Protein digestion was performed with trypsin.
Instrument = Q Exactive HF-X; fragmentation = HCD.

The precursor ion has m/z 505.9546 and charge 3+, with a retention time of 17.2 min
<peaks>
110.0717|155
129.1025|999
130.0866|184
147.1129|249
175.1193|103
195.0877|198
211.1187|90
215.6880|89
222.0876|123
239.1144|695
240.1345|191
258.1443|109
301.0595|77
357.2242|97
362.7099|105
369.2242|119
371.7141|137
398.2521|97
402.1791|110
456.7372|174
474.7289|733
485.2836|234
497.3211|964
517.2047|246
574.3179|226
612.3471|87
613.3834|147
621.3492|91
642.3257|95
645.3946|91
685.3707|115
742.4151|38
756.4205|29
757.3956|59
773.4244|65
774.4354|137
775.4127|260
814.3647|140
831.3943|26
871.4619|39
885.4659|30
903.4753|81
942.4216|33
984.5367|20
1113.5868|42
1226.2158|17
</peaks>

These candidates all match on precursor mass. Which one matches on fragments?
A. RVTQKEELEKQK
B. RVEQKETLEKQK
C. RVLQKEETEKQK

Best fit: A
Counting the matched b and y ions gives 14 for A, 7 for B and 6 for C.

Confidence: confident, 99%
Annotated peaks: y1 +K = 147.11 | y5 = 645.39 | y6 +E = 774.44 | y7 +E = 903.48 | b3 +RVT = 357.22 | b4 +Q = 485.28 | b5 +K = 613.38 | b6 +E = 742.42 | b6++ = 371.71 | b7 +E = 871.46 | b8 +L = 984.54 | b9 +E = 1113.59 | b10++ +K = 621.35 | b11++ +Q = 685.37 | y1-H2O = 129.10 | y1-NH3 = 130.09 | y2-NH3 = 258.14 | y6-H2O = 756.42 | y7-H2O = 885.47 | b6-H2O++ = 362.71 | b10-H2O++ = 612.35